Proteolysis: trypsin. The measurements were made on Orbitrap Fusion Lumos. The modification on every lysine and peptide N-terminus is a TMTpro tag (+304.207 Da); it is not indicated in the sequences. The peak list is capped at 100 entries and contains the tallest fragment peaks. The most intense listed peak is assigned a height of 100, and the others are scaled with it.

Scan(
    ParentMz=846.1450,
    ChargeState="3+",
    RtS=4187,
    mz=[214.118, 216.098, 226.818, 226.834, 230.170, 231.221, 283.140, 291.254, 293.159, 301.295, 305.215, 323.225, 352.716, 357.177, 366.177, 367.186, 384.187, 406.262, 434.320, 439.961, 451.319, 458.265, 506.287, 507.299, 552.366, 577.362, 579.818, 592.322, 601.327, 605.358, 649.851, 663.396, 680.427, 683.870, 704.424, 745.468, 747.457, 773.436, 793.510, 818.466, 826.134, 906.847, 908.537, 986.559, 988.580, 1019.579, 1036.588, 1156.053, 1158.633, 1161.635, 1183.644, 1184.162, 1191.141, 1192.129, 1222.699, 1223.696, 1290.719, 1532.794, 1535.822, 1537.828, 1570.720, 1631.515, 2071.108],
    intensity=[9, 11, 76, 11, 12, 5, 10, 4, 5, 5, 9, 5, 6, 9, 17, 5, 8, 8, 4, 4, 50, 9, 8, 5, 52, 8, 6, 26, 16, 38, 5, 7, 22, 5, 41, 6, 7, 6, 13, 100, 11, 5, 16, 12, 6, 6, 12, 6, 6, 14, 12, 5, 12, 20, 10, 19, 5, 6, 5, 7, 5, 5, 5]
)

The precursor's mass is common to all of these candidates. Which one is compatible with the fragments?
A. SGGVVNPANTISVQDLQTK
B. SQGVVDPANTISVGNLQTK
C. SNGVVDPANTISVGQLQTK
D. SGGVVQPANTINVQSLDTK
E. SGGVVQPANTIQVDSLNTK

A
Matched b and y ions by option: 12 for A, 4 for B, 5 for C, 5 for D and 5 for E.

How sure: very strong
Interpreted peaks: 214.12 int VN, 216.10 int NT, 283.14 int NPA, 305.22 whole tag, 357.18 int QDL, 384.19 int PANT, 451.32 y1, 506.29 b3, 552.37 y2, 577.36 a4, 605.36 b4, 663.40 y3-NH3, 680.43 y3, 704.42 b5, 793.51 y4, 818.47 b6, 908.54 y5, 986.56 b8, 1019.58 y6-NH3, 1036.59 y6, 1183.64 b10-H2O, 1222.70 y8, 2071.11 y17-NH3